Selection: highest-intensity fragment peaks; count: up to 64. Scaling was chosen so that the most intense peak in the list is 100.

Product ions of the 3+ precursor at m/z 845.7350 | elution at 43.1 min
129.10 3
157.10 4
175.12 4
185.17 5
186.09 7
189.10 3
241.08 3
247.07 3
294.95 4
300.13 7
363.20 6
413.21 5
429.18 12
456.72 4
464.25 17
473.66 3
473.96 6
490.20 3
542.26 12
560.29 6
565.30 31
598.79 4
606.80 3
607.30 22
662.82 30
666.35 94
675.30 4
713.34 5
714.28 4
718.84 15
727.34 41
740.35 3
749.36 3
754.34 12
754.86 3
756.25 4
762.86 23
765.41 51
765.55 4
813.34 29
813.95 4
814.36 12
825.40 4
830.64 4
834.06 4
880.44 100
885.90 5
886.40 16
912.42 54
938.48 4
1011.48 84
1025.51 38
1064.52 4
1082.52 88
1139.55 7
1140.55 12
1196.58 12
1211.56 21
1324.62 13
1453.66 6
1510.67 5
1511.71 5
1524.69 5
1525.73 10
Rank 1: SPNYDHVVLGGGQEAMDVTTTSTR - firm, 99%
PTMs: none; Calculated monoisotopic mass: 2534.1707 Da; Mass error: +4.9 ppm; Matched intensity: 81%; Source protein: Eukaryotic translation initiation factor 3 subunit I (EIF3I, Q13347); Location: 238-261; Organism: Homo sapiens; Measured neutral mass: 2534.183 Da; Order not shown by the fragments: S1-H6, S22-T23
Peak annotations: a2 = 157.10; y1 = 175.12; GQ internal = 186.09; MD internal = 247.07; GGGQ internal = 300.13; y3 = 363.20; b8^2 = 456.72; y4 = 464.25; PNYD internal = 490.20; y5 = 565.30; b12^2 = 598.79; b13^2 = 662.82; y6 = 666.35; b6 = 714.28; b14-17^2 = 718.84; b14^2 = 727.34; b15-17^2 = 754.34; b15^2 = 762.86; y7 = 765.41; b7 = 813.34; y8 = 880.44; b17^2 = 885.90; b8 = 912.42; y9 = 1011.48; b9 = 1025.51; b10-18 = 1064.52; b10 = 1082.52; b11 = 1139.55; b12 = 1196.58; y11 = 1211.56; b13 = 1324.62; b14 = 1453.66; y15 = 1510.67; b15 = 1524.69

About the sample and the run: Organism(s): Homo sapiens. These are HCD spectra.